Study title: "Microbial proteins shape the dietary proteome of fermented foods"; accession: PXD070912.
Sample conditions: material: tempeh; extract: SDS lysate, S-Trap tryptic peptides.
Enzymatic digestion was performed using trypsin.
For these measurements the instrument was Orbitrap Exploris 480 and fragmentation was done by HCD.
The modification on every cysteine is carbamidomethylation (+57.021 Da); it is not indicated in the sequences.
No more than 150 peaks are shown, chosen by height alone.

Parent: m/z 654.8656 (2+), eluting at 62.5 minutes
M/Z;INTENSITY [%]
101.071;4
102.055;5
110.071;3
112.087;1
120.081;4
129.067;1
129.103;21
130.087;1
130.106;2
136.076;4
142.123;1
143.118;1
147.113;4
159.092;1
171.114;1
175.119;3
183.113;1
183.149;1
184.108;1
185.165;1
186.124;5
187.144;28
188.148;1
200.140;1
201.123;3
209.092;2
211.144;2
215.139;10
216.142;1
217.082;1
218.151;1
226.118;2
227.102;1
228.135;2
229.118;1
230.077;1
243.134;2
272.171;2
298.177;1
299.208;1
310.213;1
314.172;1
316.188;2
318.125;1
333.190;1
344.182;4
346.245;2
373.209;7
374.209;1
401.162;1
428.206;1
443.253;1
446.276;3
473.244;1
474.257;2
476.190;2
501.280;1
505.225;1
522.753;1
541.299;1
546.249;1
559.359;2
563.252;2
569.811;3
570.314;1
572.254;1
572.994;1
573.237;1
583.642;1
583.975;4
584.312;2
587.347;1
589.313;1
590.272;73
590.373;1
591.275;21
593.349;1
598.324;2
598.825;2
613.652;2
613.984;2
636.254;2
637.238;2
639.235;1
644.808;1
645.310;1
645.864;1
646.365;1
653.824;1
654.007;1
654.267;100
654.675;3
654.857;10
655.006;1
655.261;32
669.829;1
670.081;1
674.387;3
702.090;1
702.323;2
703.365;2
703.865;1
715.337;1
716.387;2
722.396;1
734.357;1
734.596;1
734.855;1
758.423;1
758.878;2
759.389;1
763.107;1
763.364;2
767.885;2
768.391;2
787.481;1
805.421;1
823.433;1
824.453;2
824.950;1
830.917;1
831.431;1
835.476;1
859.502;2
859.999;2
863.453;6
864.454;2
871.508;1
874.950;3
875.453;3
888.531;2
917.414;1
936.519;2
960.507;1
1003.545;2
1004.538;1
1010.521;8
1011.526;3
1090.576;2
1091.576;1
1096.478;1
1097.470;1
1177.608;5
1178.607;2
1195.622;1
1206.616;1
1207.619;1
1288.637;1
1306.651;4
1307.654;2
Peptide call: LGKFFEITPEK 0.99
Mods: none; Formula: C63H97N13O17; Monoisotopic mass: 1307.7125 Da; Mass error: +3.1 ppm; Bonds covered: 9 of 10; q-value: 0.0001; Measured neutral mass: 1307.717 Da
Peak annotations:
y1 +K	147.113
y3 +PE	373.209
y4 +T	474.257
y5 +I	587.347
y6 +E	716.387
y7 +F	863.453
y8 +F	1010.521
y9^2+ +K	569.811
y10 +G	1195.622
y10^2+	598.324
b2 +LG	171.114
b3 +K	299.208
b4 +F	446.276
b5 +F	593.349
b6 +E	722.396
b7 +I	835.476
b8 +T	936.519
y1-18	129.103
y1-17	130.087
y10-18^2+	589.313
a2	143.118
p-18^2+	645.864
imm. E	102.055
imm. F	120.081
y1-18 isotope	130.106
y3 isotope	374.209
y9^2+ isotope	570.314
y10^2+ isotope	598.825
p-18^2+ isotope	646.365
y7 isotope	864.454
y8 isotope	1011.526